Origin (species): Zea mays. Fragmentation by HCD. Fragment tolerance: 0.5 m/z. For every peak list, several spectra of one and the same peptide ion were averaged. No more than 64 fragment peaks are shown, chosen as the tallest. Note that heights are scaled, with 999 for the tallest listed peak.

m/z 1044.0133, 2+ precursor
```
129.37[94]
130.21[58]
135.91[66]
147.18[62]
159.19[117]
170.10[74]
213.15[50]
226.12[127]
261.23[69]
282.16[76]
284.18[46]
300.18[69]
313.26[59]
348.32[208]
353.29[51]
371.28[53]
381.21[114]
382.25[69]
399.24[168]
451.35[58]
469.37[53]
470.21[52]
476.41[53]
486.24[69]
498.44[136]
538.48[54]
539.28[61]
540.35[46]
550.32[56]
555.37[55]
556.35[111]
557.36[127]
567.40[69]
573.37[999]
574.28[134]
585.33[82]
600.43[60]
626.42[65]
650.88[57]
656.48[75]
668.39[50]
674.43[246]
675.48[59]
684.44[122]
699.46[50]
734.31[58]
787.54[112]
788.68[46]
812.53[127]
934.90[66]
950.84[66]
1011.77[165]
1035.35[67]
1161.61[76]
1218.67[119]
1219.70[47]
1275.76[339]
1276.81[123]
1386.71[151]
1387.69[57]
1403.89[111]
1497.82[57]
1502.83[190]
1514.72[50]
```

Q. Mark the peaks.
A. 147.18 = y1 +K | 261.23 = y2 +N | 348.32 = y3 +S | 476.41 = y4 +Q | 573.37 = y5 +P | 674.43 = y6 +T | 787.54 = y7 +L | 1161.61 = y10 +PNY | 1218.67 = y11 +G | 1275.76 = y12 +G | 1403.89 = y13 +Q | 1502.83 = y14 +V | 284.18 = b2 +WP | 399.24 = b3 +D | 486.24 = b4 +S | 585.33 = b5 +V | 684.44 = b6 +V | 812.53 = b7 +Q | 1514.72 = b14 | 555.37 = y5-H2O | 556.35 = y5-NH3 | 1386.71 = y13-NH3 | 381.21 = b3-H2O | 567.40 = b5-H2O | 1497.82 = b14-NH3 | 371.28 = a3 | 557.36 = a5 | 574.28 = y5 M+1 | 675.48 = y6 M+1 | 788.68 = y7 M+1 | 1219.70 = y11 M+1 | 1276.81 = y12 M+1 | 1387.69 = y13-NH3 M+1

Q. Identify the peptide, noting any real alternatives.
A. {"WPDSVVQGGPNYLTPQSNK": "99%"}

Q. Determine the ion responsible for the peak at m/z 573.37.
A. m/z 573.37 is due to y5, that is, the last 5 residues (PQSNK), charge 1+.

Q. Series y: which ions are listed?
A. y1, y2, y3, y4, y5, y6, y7, y10, y11, y12, y13 and y14.

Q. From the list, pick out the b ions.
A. b2, b3, b4, b5, b6, b7 and b14.